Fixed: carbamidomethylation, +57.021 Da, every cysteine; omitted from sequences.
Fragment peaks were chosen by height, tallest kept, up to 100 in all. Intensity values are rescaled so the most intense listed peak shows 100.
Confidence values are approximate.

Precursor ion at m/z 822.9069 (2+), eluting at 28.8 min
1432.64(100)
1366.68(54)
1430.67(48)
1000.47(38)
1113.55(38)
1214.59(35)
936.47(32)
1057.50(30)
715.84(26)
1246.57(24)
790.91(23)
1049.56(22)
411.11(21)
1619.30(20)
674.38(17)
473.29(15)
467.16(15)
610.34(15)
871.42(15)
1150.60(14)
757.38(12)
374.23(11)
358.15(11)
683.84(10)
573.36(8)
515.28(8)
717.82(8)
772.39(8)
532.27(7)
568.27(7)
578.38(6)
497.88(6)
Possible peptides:
  TLSETLENM[Oxidation]HALNR, 99%
PTMs: oxidation on M9
Formula: C67H113N21O25S
Matched intensity: 57%
Cleavages seen: 9 of 13
Order not shown by the fragments: S3-E4, A11-R14
What each peak is:
473.29,y4+
610.34,y5+
757.38,y6+
871.42,y7+
1000.47,y8+
1113.55,y9+
1214.59,y10+
1430.67,y12+
715.84,y12++
772.39,y13++
936.47,y8-CH4SO+
1049.56,y9-CH4SO+
1150.60,y10-CH4SO+
1366.68,y12-CH4SO+
683.84,y12-CH4SO++
790.91,parent-CH4SO++

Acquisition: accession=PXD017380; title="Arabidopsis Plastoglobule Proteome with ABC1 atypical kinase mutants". Source organism: Arabidopsis thaliana. Recorded for this sample: strain: Col-0; time: 2.5 weeks growth; medium: soil, 16 hour photoperiod. The protease here was trypsin. The experiment used Q Exactive as its mass spectrometer.